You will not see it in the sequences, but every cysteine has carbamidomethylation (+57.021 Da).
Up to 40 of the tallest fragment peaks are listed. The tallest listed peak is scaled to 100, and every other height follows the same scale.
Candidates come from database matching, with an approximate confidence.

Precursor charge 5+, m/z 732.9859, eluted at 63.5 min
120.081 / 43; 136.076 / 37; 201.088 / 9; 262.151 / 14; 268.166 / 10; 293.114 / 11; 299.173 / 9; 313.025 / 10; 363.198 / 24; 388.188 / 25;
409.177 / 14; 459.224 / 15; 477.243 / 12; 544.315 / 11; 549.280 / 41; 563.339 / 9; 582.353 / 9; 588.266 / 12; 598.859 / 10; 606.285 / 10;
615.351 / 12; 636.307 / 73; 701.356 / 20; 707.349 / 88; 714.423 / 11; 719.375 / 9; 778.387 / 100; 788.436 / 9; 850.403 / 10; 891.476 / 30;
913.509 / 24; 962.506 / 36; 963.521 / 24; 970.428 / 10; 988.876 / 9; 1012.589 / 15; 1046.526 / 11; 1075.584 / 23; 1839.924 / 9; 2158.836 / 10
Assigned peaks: 120.081 -> F immonium | 136.076 -> Y immonium | 201.088 -> int(AE) | 262.151 -> y2 | 268.166 -> int(PGL) | 293.114 -> b2 | 299.173 -> int(AVQ) | 363.198 -> y3 | 388.188 -> b3-H2O | 459.224 -> b4-H2O | 477.243 -> b4 | 544.315 -> int(PGLYI) | 549.280 -> y4 | 588.266 -> b5-H2O | 606.285 -> b5 | 615.351 -> int(PGLYIA) | 636.307 -> y5 | 701.356 -> b6-H2O | 707.349 -> y6 | 719.375 -> b6 | 778.387 -> y7 | 850.403 -> b7 | 891.476 -> y8 | 962.506 -> y9 | 1075.584 -> y10
What it could be:
- EYLAEIMFESFNVPGLYIAVQAVLALAASWTSR selected as M+1 - probable, 90%
Modifications: none
Bond coverage: 14 of 32
Residues the ladder does not order: E1-Y2, L3-A4, F8-V23, S32-R33

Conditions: Origin (species): Homo sapiens. Digestion of the proteins employed trypsin. Fragmentation: HCD.